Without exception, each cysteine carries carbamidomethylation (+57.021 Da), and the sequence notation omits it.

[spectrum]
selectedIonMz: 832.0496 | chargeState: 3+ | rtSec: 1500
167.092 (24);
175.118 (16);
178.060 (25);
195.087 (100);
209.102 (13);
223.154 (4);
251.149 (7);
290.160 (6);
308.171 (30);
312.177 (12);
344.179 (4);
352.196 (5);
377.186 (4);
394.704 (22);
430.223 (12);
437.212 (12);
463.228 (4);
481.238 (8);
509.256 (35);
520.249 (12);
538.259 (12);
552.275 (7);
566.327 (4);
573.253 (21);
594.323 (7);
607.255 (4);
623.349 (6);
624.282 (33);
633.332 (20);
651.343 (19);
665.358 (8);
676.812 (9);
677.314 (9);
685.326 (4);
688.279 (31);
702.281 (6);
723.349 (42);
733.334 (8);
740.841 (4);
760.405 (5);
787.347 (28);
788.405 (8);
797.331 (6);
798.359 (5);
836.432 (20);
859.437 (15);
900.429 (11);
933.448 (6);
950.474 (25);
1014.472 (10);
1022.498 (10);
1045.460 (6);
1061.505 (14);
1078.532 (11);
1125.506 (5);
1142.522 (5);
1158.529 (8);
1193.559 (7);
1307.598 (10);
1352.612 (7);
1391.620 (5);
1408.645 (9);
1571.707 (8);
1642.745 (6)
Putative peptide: GHLETIHAYTNDQNLVDNM(+15.99)HR
Confidence: secure
Also possible: none close
Modifications: oxidation on M19
Formula: C104H160N34O36S
Calculated monoisotopic mass: 2493.1455 Da
Mass error: -7.4 ppm
Intensity explained: 85%
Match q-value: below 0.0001
Measured neutral mass: 2493.127 Da
Stretches of unproven order: G1-H2, T10-D12, N18-M19
Annotated peaks:
a2: 167.092
y1: 175.118
b2: 195.087
HA internal: 209.102
HL-CO internal: 223.154
HL internal: 251.149
b3-H2O: 290.160
b3: 308.171
y2: 312.177
LET internal: 344.179
TIH internal: 352.196
b7^2+: 394.704
b8^2+: 430.223
b4: 437.212
HLET internal: 481.238
y4-CH4SO: 509.256
b5-H2O: 520.249
b5: 538.259
y4: 573.253
a6: 623.349
y5-CH4SO: 624.282
b6-H2O: 633.332
b6: 651.343
b12^2+: 676.812
b12^2+ iso1: 677.314
y5: 688.279
y6-CH4SO: 723.349
b13^2+: 740.841
a7: 760.405
y6: 787.347
b7: 788.405
y7-CH4SO: 836.432
b8: 859.437
y7: 900.429
y8-CH4SO: 950.474
y8: 1014.472
b9: 1022.498
y9-CH4SO: 1078.532
y9-NH3: 1125.506
y9: 1142.522
y10-CH4SO: 1193.559
y11-CH4SO: 1307.598
b12: 1352.612
y12-CH4SO: 1408.645
y13-CH4SO: 1571.707
y14-CH4SO: 1642.745

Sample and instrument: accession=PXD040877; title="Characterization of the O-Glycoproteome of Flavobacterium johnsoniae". Source species: Flavobacterium johnsoniae UW101. The sample: strain: UW101; material: soluble fraction; extract: SDS-PAGE gel bands, trypsin digest. The proteins were cleaved with trypsin. Source instrument: Orbitrap Fusion Lumos.